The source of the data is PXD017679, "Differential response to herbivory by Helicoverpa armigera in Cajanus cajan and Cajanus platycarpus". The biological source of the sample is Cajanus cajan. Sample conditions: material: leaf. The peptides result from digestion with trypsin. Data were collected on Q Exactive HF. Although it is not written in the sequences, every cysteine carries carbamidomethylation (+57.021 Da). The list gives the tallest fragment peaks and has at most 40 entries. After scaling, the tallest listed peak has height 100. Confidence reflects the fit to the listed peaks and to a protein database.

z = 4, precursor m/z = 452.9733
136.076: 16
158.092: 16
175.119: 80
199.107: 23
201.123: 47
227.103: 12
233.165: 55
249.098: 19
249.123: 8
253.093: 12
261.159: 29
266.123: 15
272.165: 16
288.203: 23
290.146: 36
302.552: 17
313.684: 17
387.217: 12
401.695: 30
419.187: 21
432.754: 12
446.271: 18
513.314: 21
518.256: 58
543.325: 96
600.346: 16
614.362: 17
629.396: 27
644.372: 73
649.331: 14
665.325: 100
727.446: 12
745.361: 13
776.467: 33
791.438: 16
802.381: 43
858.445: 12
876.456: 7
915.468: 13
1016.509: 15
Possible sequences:
- MPEHQGLTLHFVEDR	almost certain, 99%
Modifications: none | Precursor error: -1.9 ppm | Bonds covered: 8 of 14 | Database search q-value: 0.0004 | Species: Cajanus cajan | Neutral mass: 1807.864 Da | Order not fixed by the main ion series: M1-L7
Fragment assignments: {"y_1-NH3": 158.092, "y_1": 175.119, "y_2": 290.146, "y_6(2+)": 401.695, "y_3": 419.187, "y_4": 518.256, "y_11-NH3(2+)": 649.331, "y_5": 665.325, "y_6": 802.381, "y_7": 915.468, "y_8": 1016.509}